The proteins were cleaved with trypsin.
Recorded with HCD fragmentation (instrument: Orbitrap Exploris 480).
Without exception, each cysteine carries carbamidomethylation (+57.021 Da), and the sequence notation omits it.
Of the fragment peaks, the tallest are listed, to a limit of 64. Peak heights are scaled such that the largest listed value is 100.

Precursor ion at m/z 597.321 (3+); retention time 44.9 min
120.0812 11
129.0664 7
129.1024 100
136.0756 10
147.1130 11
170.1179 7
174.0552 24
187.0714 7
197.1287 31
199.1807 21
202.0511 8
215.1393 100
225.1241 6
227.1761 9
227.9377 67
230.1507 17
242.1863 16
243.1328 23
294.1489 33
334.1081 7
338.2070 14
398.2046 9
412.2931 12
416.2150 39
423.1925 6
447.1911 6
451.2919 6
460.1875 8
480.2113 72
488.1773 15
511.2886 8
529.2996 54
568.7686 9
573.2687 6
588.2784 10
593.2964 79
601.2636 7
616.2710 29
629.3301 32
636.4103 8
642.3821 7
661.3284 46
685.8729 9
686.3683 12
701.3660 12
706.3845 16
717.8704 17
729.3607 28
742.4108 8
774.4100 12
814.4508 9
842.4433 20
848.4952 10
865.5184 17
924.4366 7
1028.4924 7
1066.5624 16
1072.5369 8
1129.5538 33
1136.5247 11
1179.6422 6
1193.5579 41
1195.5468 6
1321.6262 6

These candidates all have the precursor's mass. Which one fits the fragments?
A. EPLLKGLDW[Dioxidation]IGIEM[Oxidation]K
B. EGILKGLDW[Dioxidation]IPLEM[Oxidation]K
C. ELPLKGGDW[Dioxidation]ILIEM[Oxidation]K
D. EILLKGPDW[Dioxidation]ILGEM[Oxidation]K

Candidate D.

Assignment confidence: strong, 90%
Marked peaks:
ion	m/z
y1-H2O	129.1024
a2	215.1393
y5	593.2964
y4	480.2113
y5-CH4SO	529.2996
y11++	661.3284
y10	1193.5579
y4-CH4SO	416.2150
y2	294.1489
y10-CH4SO	1129.5538
y11-CH4SO++	629.3301
b2	243.1328
IL-CO internal	199.1807
y12++	717.8704
y2-CH4SO	230.1507
y6	706.3845
LK internal	242.1863
b9-H2O	1066.5624
GPDW[Dioxidation] internal	488.1773
b3-H2O	338.2070
LLKG internal	412.2931
y13++	774.4100
y12-CH4SO++ iso1	686.3683
y9	1136.5247
y1	147.1130
b8-H2O	848.4952
y10-H2O++	588.2784
y12-CH4SO++	685.8729
y9++	568.7686
IL internal	227.1761
KGPD internal	398.2046
y13-CH4SO++	742.4108
y9-CH4SO	1072.5369
b6-H2O	636.4103
y6-CH4SO	642.3821
y7	924.4366
GE internal	187.0714
GEM[Oxidation] internal	334.1081
DW[Dioxidation]I internal	447.1911
y3	423.1925
b2-H2O	225.1241
b10-H2O	1179.6422
b4-H2O	451.2919
y11	1321.6262